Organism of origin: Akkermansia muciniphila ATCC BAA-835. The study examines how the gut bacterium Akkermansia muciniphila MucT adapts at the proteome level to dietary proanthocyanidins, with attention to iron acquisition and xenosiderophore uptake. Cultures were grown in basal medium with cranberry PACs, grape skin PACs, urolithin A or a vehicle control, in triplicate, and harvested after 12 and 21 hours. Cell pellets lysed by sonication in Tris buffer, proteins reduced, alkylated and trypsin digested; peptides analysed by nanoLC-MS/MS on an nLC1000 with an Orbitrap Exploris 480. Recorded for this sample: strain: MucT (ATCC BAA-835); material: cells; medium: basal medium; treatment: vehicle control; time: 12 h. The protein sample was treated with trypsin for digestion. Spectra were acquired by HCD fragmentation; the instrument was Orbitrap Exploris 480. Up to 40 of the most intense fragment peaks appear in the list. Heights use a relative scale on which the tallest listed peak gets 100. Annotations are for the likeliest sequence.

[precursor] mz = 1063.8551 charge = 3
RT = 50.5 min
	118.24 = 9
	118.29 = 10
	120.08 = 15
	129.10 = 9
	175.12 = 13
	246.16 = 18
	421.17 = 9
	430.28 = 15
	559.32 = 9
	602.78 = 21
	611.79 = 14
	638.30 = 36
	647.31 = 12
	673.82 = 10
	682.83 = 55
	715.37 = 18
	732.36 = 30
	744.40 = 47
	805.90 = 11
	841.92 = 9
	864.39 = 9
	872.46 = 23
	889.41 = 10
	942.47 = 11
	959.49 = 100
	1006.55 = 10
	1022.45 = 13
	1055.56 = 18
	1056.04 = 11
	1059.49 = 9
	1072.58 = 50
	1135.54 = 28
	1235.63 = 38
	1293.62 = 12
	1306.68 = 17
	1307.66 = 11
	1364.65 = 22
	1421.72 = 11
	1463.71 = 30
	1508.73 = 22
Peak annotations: 175.12 [y(1)], 246.16 [y(2)], 430.28 [y(4)], 559.32 [y(5)], 744.40 [y(7)], 872.46 [y(8)], 959.49 [y(9)], 1072.58 [y(10)], 1235.63 [y(11)], 1306.68 [y(12)], 1508.73 [y(14)], 864.39 [b(8)], 1022.45 [b(10)], 1135.54 [b(11)], 611.79 [b(12)²⁺], 1293.62 [b(13)], 647.31 [b(13)²⁺], 1364.65 [b(14)], 682.83 [b(14)²⁺], 1463.71 [b(15)], 732.36 [b(15)²⁺], 805.90 [b(16)²⁺], 1059.49 [b(21)²⁺], 942.47 [y(9)-NH3], 1055.56 [y(10)-NH3], 602.78 [b(12)-H2O²⁺], 638.30 [b(13)-H2O²⁺], 673.82 [b(14)-H2O²⁺], 421.17 [internal FASD], 120.08 [Imm-F]
Sequences that fit:
1) DFSTGRAESAISAAVFASDAYISQGQEALAR	almost certain, 99%
PTMs: none
Molecular formula: C137H213N39O49
Protein: Tetratricopeptide repeat protein (Amuc_0965, B2UQR2)
Position in protein: 403-433
Precursor neutral mass: 3188.543 Da